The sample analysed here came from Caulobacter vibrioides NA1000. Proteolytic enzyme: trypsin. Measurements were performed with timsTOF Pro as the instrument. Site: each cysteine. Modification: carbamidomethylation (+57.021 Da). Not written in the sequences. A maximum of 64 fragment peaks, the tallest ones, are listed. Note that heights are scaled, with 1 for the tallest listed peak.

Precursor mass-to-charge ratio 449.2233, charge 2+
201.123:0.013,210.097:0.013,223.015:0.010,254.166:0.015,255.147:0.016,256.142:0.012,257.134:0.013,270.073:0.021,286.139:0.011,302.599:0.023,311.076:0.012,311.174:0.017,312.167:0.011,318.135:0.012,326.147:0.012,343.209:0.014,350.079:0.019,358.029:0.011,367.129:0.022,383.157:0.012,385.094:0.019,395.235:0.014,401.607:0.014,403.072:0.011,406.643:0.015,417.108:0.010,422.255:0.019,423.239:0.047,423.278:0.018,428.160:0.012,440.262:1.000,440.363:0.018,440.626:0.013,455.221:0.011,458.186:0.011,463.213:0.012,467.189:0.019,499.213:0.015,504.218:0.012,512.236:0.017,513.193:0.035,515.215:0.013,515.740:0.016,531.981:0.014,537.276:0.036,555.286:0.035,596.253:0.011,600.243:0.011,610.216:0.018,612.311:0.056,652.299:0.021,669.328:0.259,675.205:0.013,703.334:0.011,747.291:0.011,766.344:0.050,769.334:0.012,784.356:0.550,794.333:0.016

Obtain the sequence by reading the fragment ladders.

Converting the precursor at m/z 449.2233 (2+) to neutral mass gives 896.432 Da.

From a start of water plus a proton (19.018), the y ions read from the C-terminal end:
y 343.209: +324.191 = a gap of unknown composition
y 440.262: +97.053 = P
y 555.286: +115.024 = D
y 612.311: +57.025 = G
y 669.328: +57.017 = G
y 784.356: +115.028 = D
Last y ion to whole peptide (MH+): 113.08 = L/I

Reading from the N-terminal end, the b series starts at a proton (1.007):
b 286.139: +285.132 = possibly E + R, or V + W
b 458.186: +172.047 = possibly D + G

These steps get as far as LDGGDP[324.191], leaving the gaps open. Read L as L or I.

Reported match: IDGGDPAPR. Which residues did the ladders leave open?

Gap 324.191 -> APR (324.191)
Peptide mass: 896.435 Da (calculated).

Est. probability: 0.99
Fragment annotation:
- a2, 201.123
- y2-NH3, 255.147
- b3, 286.139
- y3, 343.209
- y4, 440.262
- b5, 458.186
- y5-H2O, 537.276
- y5, 555.286
- y6, 612.311
- y7-NH3, 652.299
- y7, 669.328
- y8-H2O, 766.344
- y8, 784.356